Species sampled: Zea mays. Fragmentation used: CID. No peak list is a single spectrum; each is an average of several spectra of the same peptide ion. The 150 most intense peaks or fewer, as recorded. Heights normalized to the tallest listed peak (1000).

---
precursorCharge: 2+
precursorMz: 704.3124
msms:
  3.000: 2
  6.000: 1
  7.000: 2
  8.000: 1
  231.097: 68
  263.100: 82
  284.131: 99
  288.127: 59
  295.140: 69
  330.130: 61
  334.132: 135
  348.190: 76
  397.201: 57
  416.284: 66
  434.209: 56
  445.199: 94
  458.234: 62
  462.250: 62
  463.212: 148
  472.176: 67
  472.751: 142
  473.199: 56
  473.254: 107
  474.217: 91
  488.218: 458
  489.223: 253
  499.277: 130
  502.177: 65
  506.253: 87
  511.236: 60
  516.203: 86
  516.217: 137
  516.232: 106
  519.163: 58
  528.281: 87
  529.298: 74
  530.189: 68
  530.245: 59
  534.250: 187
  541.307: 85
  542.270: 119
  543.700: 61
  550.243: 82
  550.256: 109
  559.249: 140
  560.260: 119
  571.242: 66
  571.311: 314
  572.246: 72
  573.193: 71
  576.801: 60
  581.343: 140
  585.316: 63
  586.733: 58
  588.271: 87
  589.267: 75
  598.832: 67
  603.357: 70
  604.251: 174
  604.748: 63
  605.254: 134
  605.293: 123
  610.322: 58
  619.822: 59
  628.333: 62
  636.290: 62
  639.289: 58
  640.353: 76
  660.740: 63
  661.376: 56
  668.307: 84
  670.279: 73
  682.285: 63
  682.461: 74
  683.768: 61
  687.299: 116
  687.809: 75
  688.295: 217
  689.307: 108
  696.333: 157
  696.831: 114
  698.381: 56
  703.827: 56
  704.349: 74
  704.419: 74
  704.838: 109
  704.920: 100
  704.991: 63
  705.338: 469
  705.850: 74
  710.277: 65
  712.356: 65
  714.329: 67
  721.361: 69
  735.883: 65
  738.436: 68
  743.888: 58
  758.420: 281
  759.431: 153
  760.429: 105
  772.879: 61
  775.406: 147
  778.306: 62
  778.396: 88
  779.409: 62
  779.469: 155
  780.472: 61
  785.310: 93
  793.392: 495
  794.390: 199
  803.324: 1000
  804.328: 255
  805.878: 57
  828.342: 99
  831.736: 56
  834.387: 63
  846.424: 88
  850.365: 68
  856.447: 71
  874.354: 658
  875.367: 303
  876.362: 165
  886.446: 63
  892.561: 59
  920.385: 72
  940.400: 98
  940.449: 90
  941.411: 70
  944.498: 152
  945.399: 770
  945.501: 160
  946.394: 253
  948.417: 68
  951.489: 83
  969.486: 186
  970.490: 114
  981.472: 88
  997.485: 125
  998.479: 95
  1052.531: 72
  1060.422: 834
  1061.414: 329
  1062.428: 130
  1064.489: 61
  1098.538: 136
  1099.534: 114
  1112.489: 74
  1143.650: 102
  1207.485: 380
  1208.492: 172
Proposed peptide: SLFDAADEAFGGAH (99%)
PTMs: none; Molecular formula: C62H86N16O22
Ion assignments:
  803.324 y8
  1060.422 y11
  945.399 y10
  874.354 y9
  488.218 y5
  1207.485 y12
  1061.414 y11 iso1
  875.367 y9 iso1
  804.328 y8 iso1
  489.223 y5 iso1
  946.394 y10 iso1
  688.295 y7
  534.250 b5
  604.251 y12++
  1208.492 y12 iso1
  876.362 y9 iso2
  463.212 b4
  559.249 y6
  334.132 internal FDA
  1062.428 y11 iso2
  605.293 b6
  689.307 y7 iso1
  516.232 b5-H2O
  284.131 y3
  445.199 b4-H2O
  785.310 y8-H2O
  506.253 a5
  263.100 internal FD
  348.190 b3
  670.279 y7-H2O
  920.385 b9
  604.748 y12++ iso1
  473.199 y10++